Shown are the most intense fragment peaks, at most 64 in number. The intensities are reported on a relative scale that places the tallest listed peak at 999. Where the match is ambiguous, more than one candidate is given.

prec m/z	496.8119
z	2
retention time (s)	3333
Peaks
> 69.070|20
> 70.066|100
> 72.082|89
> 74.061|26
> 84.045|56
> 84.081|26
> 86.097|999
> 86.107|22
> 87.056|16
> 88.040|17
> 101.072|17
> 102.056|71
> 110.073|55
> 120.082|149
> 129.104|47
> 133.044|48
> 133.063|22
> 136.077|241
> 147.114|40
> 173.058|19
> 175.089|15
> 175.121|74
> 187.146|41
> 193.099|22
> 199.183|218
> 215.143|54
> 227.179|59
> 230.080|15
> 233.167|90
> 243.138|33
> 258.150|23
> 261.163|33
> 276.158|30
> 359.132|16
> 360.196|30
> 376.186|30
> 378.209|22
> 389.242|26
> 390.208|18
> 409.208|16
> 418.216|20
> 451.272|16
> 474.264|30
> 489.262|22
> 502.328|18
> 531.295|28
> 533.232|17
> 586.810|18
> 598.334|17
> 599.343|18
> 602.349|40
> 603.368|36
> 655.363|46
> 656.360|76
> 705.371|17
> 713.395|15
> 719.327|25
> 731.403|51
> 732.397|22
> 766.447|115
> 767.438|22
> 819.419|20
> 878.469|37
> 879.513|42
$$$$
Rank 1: LLYTLIEK - fairly high
PTMs: none; Explained intensity: 59%; Backbone bonds with an ion: 7 of 7; Protein: Transferrin receptor protein 1 (TFRC, P02786); Protein's organism: Homo sapiens; Neutral mass: 991.609 Da; Cleavage: one end was not made by the enzyme; Stretches of unproven order: none
Assigned peaks: [(74.061, "imm T"), (84.045, "imm E-H2O"), (84.081, "imm K-NH3"), (86.097, "imm L/I"), (102.056, "imm E"), (129.104, "y1-H2O"), (136.077, "imm Y"), (147.114, "y1"), (187.146, "internal TL-CO"), (199.183, "a2"), (215.143, "internal TL"), (227.179, "b2"), (243.138, "internal IE"), (258.150, "y2-H2O"), (276.158, "y2"), (389.242, "y3"), (502.328, "y4"), (603.368, "y5"), (766.447, "y6"), (879.513, "y7")]

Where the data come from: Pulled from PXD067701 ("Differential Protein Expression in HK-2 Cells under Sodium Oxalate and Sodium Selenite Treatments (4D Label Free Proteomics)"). The sample under study is from Homo sapiens. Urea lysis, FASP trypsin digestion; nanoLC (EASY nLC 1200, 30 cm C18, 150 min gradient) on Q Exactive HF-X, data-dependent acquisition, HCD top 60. Sample conditions: strain: HK-2; material: cells. Peptides were produced with trypsin as the protease. The fragments were produced by HCD.